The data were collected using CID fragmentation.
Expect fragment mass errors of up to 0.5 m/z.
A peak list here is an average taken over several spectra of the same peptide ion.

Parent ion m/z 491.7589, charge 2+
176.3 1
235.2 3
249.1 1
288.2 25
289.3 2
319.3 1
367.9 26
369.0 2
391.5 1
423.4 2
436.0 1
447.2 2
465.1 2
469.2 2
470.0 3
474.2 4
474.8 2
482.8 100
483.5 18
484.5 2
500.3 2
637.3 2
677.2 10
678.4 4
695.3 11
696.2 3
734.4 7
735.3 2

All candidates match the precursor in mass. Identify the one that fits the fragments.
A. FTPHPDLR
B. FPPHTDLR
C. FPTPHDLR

The peptide is FTPHPDLR (A). b and y ions that find a matching peak: 9 for A, 2 for B and 4 for C.

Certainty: near certain
Marked peaks: 288.2 (y2), 500.3 (y4), 734.4 (y6), 367.9 (y6^2+), 249.1 (b2), 695.3 (b6), 677.2 (b6-H2O), 482.8 (precursor-H2O^2+), 483.5 (precursor-NH3^2+), 696.2 (b6 iso1), 735.3 (y6 iso1)